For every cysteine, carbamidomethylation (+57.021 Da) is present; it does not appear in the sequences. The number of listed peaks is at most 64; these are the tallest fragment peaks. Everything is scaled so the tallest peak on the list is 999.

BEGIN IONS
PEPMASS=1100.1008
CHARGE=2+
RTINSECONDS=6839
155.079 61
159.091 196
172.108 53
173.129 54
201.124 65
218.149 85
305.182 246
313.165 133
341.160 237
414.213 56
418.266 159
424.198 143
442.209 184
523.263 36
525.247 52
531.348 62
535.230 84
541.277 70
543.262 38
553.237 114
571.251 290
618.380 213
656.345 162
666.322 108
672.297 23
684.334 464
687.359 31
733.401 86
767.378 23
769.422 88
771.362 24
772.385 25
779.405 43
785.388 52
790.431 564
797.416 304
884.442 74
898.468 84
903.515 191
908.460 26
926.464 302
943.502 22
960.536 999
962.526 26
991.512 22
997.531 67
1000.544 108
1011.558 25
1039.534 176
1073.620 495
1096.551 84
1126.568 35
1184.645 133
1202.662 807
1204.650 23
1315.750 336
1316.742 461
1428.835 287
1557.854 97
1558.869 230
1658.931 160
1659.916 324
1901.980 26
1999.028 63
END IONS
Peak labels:
| m/z | ion |
|---|---|
| 218.149 | y_2 +AK |
| 305.182 | y_3 +S |
| 418.266 | y_4 +L |
| 531.348 | y_5 +L |
| 618.380 | y_6 +S |
| 733.401 | y_7 +D |
| 790.431 | y_8 +G |
| 903.515 | y_9 +I |
| 960.536 | y_10 +G |
| 1073.620 | y_11 +L |
| 1202.662 | y_12 +E |
| 1315.750 | y_13 +I |
| 1428.835 | y_14 +L |
| 1557.854 | y_15 +E |
| 1658.931 | y_16 +T |
| 201.124 | b_2 +VT |
| 541.277 | b_5 +PGW |
| 771.362 | b_7 +TE |
| 884.442 | b_8 +L |
| 997.531 | b_9 +I |
| 1126.568 | b_10 +E |
| 943.502 | y_10-17 |
| 1184.645 | y_12-18 |
| 991.512 | y_19-17^2 |
| 523.263 | b_5-18 |
| 173.129 | a_2 |
| 341.160 | int. PGW |
| 442.209 | int. TPGW |
| 571.251 | int. PGWTE |
| 684.334 | int. PGWTEL |
| 159.091 | Imm-W |
Possible peptides:
- VTPGWTELIELGIGDSLLSAK (confidence 99%)
Modifications: none
Elemental formula: C100H163N23O32
Calculated mass: 2198.1835 Da
Error: +1.6 ppm
Bonds covered: 16 of 20
Source protein: Ran GTPase activating protein 1 (SMACR_02927, A0A8S8ZUX9)
Precursor neutral mass: 2198.187 Da
Stretches of unproven order: V1-T2, P3-W5, A20-K21

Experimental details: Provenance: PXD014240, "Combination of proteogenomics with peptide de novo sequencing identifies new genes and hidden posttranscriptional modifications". Origin (species): Sordaria macrospora. The peptides come from proteins digested with trypsin.